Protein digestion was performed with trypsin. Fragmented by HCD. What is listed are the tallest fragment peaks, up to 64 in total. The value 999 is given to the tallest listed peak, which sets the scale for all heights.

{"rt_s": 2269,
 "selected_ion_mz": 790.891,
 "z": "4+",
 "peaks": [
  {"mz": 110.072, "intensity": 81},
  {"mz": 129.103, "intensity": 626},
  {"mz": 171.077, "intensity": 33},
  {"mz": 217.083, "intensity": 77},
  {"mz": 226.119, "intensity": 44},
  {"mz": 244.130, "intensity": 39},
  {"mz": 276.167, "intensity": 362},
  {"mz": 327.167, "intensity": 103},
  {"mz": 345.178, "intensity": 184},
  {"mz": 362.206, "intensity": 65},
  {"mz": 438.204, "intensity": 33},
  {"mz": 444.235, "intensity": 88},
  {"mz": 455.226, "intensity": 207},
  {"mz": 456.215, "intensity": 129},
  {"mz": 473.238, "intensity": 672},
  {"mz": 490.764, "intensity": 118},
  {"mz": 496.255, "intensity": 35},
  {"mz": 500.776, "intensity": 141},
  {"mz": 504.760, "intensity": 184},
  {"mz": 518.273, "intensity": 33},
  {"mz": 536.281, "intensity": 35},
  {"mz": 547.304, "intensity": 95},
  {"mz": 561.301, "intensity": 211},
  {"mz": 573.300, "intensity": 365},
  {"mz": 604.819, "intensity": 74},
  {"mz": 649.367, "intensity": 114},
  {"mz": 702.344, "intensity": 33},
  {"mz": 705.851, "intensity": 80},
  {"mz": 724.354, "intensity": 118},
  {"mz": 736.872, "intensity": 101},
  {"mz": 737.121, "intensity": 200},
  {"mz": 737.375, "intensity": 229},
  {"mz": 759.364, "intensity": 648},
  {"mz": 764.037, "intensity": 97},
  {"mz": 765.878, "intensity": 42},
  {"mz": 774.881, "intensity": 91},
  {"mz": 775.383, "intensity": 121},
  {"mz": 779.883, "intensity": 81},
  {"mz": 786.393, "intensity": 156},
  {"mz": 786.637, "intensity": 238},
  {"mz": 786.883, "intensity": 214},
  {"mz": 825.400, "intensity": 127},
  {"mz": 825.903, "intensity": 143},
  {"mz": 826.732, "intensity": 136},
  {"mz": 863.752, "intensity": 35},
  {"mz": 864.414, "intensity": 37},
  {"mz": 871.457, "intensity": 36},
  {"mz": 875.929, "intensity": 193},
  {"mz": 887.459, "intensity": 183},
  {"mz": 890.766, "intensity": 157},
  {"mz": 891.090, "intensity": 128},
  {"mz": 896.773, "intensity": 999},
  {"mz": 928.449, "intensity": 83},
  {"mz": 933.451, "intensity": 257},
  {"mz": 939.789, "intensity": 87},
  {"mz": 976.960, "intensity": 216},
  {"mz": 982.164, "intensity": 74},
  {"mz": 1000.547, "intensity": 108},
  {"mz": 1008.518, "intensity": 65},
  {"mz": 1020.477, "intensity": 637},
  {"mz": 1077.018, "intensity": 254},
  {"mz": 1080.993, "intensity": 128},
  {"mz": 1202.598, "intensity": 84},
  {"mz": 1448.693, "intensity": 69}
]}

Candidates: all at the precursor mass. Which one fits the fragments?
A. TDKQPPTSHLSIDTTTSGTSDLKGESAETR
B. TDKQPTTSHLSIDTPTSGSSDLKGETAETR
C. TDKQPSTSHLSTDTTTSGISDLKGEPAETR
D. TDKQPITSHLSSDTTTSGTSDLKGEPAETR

D, sequence TDKQPITSHLSSDTTTSGTSDLKGEPAETR. Ion matches (b and y): 9 for A, 8 for B, 17 for C and 32 for D.

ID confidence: 99%
What each peak is: 110.072 imm(H), 217.083 b2+, 226.119 QP internal, 244.130 DK internal, 276.167 y2+, 327.167 b3-H2O+, 345.178 b3+, 444.235 y8++, 455.226 b4-H2O+, 456.215 b4-NH3+, 473.238 b4+, 500.776 y9++, 504.760 b9++, 536.281 PITSH internal, 561.301 b10++, 573.300 y5+, 604.819 b11++, 649.367 PITSHL internal, 702.344 y6+, 705.851 b13++, 724.354 y14++, 736.872 y28++++, 737.121 y28++++ isotope, 737.375 y28++++ 2nd isotope, 759.364 y7+, 764.037 y22+++, 765.878 y15-H2O++, 774.881 y15++, 775.383 y15++ isotope, 786.393 precursor-H2O++++, 786.637 precursor-NH3++++, 786.883 precursor-NH3++++ isotope, 825.400 y16++, 825.903 y16++ isotope, 826.732 y24+++, 864.414 y25+++, 871.457 b8+, 875.929 y17++, 887.459 y8+, 896.773 y26+++, 933.451 y18++, 976.960 y19++, 982.164 y28+++, 1000.547 y9+, 1008.518 b9+, 1020.477 y20++, 1077.018 y21++, 1080.993 b21++, 1202.598 y11+